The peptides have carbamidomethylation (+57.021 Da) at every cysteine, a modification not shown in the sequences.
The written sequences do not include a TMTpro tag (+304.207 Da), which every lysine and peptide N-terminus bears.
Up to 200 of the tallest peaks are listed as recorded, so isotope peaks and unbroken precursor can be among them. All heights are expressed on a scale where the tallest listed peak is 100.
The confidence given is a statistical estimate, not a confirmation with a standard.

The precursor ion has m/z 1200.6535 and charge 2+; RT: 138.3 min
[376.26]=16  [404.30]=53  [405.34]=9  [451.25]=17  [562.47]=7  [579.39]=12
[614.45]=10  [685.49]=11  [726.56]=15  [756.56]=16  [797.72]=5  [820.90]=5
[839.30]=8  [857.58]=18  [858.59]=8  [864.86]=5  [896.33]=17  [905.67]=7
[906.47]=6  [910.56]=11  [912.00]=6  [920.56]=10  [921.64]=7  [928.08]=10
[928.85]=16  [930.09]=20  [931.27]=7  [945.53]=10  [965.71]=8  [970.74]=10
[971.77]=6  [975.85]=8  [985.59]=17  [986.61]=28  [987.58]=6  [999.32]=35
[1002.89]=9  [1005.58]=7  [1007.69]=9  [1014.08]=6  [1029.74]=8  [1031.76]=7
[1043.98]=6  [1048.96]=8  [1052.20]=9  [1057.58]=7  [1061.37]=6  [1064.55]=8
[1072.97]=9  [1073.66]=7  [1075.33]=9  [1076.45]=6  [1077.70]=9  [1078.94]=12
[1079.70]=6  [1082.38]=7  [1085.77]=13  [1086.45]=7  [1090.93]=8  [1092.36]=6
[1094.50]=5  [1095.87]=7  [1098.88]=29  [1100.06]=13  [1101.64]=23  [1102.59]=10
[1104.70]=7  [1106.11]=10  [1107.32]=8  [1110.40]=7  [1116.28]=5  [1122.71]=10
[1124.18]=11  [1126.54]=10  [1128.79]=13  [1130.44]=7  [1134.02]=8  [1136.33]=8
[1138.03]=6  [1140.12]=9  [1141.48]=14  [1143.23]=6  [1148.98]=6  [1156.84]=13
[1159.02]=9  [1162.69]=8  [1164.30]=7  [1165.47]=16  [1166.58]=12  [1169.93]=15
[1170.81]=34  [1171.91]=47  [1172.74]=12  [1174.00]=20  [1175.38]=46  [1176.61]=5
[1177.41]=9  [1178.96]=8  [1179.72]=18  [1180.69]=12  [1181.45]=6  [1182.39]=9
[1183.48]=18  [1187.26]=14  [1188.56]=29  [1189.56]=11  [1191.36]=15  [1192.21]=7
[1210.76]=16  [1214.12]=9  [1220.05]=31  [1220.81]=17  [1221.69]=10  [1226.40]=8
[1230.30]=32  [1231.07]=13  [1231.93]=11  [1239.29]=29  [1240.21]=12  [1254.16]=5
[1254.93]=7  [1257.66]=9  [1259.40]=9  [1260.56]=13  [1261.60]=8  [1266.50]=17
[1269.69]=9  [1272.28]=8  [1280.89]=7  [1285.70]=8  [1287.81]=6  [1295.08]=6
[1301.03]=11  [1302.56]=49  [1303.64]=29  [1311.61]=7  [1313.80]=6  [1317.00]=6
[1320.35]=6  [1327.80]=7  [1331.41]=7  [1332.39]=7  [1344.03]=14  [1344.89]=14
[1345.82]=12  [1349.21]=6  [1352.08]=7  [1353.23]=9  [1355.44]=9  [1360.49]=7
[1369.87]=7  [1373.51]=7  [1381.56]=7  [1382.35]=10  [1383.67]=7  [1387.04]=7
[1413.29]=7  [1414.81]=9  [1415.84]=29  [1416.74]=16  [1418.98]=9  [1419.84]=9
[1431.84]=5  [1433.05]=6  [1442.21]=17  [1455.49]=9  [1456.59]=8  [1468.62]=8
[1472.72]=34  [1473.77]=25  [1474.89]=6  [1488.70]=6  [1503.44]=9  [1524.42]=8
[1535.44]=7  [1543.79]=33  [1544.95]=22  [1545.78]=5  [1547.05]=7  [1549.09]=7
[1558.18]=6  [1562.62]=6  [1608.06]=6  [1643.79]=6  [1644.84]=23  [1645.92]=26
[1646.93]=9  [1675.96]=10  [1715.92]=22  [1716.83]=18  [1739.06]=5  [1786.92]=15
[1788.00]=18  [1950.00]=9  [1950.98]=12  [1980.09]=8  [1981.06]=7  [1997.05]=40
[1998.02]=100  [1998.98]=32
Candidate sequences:
#1 VPLAATAGLNSDEMFQK (0.99)
Modified residues: only the fixed ones
Monoisotopic mass: 2399.3016 Da
Neutral mass: 2399.292 Da
Residues whose order the peaks leave open: P2-L3, E13-M14
Fragment annotation: a1 = 376.26; b1 = 404.30; b1 isotope = 405.34; y1 = 451.25; y2-NH3 = 562.47; y2 = 579.39; b3 = 614.45; b4 = 685.49; y3 = 726.56; b5 = 756.56; b6 or y4 = 857.58; b7-H2O = 910.56; b8 = 985.59; y5 = 986.61; y5 isotope = 987.58; y16++ = 999.32; y6 = 1101.64; y6 isotope = 1102.59; y7 = 1188.56; y7 isotope = 1189.56; y8 = 1302.56; y8 isotope = 1303.64; b12 = 1414.81; y9 = 1415.84; y9 isotope = 1416.74; y10 = 1472.72; y10 isotope = 1473.77; y11 = 1543.79; y11 isotope = 1544.95; y12 = 1644.84; y12 isotope = 1645.92; y13 = 1715.92; y13 isotope = 1716.83; y14 = 1786.92; y14 isotope = 1788.00; b16 = 1950.00; b16 isotope = 1950.98; y16-NH3 = 1980.09; y16-NH3 isotope = 1981.06; y16 = 1997.05

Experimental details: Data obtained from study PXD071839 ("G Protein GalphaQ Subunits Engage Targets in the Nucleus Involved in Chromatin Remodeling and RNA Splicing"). The sample was taken from Homo sapiens. Conditions of this sample: strain: HEK293A; material: cells; extract: streptavidin pulldown of biotinylated proteins; multiplexed conditions: Galphaq(Q209L)-TurboID, Galphaq(wild type)-TurboID, TurboID-CaaX control. For digestion, trypsin was used. How were the spectra acquired? On Orbitrap Fusion, using CID. Fragment tolerance: 0.5 m/z.